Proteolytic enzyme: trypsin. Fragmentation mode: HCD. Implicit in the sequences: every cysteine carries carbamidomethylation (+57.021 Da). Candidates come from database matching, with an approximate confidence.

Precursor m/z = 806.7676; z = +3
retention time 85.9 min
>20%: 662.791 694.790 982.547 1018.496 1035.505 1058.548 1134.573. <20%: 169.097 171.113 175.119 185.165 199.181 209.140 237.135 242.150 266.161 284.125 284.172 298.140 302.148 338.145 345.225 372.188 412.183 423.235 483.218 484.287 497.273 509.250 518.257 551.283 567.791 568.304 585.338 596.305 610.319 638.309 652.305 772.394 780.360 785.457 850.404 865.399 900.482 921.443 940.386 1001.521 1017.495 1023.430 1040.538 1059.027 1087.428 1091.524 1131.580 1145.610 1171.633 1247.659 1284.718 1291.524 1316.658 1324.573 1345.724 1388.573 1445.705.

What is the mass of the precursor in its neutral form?
Mass (neutral) 2417.281 Da, computed as (m/z − 1.00728) × 3.

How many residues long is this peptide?
Its length is 23 residues.

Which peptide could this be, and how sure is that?
GLAMQHPATQVLIGTDSITSLHK
Estimated probability: 0.99
Could also be: none

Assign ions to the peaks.
y2: 284.172
y4: 484.287
y5: 585.338
y7: 785.457
y8: 900.482
y9: 1001.521
y10: 1058.548
y11: 1171.633
y12: 1284.718
b2: 171.113
b3: 242.150
b6: 638.309
b10: 1035.505
b10^2: 518.257
b11: 1134.573
b11^2: 567.791
b12: 1247.659
y2-18: 266.161
y5-17: 568.304
y10-18: 1040.538
b10-18: 1017.495
b10-18^2: 509.250
PA internal: 169.097
PATQV internal: 497.273

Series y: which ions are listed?
y2, y4, y5, y7, y8, y9, y10, y11 and y12.

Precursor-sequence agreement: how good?
A theoretical m/z of 806.7652 puts the error at +3.0 ppm.

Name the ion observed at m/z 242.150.
m/z: 242.150 | Ion: b3 | Description: the first 3 residues (GLA), charge 1+